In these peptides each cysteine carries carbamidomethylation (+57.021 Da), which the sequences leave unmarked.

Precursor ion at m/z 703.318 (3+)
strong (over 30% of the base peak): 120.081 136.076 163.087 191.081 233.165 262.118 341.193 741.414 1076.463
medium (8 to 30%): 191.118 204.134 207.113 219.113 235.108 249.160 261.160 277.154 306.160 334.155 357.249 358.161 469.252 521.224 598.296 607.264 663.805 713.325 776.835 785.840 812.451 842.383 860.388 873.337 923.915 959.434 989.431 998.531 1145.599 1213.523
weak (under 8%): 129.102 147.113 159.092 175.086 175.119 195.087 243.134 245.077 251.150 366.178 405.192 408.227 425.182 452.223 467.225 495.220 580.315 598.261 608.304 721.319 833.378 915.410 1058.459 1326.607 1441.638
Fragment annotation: y1 +K at 147.113; y2 +G at 204.134; y3 +H at 341.193; y4 +Q at 469.252; y5 +E at 598.296; y6 +D at 713.325; y7 +F at 860.388; y8 +E at 989.431; y8++ at 495.220; y9 +S at 1076.463; y10 +H at 1213.523; y10++ at 607.264; y11 +L at 1326.607; y11++ at 663.805; y12 +D at 1441.638; y12++ at 721.319; y13++ +E at 785.840; y14++ +L at 842.383; y15++ +Y at 923.915; y16++ +A at 959.434; b1 +(+43.01)-F at 191.081; b2 +A at 262.118; b3 +Y at 425.182; y1-H2O at 129.102; y4-NH3 at 452.223; y9-H2O at 1058.459; y10-H2O++ at 598.261; y13-H2O++ at 776.835; y14-H2O++ at 833.378; y15-NH3++ at 915.410; a1 at 163.087; internal HG at 195.087; internal AY-CO at 207.113; internal AY at 235.108; internal LE at 243.134; internal ED at 245.077; internal YL-CO at 249.160; internal LH at 251.150; internal YL at 277.154; internal LED at 358.161; internal DLH at 366.178; internal LHSE at 467.225; internal YLED at 521.224; immonium F at 120.081; immonium Y at 136.076
Leading candidate: (+43.01)-FAYLEDLHSEFDEQHGK - 99%
Mods: carbamylation on the N-terminus; Theoretical neutral mass: 2106.9283 Da; Bonds covered: 16 of 16; Source protein: Vesicle-trafficking protein SEC22b (SEC22B, O75396); Protein positions: 85-101; Neutral mass: 2106.932 Da; Stretches of unproven order: none

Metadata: The sample derives from Homo sapiens. Sample details: clinical group: histologically normal; time: adult; material: CD4+ T cells; extract: basic reversed-phase peptide fractionation; method: basic reversed-phase fractionation, LTQ Orbitrap Elite; fraction: 04. These are HCD spectra.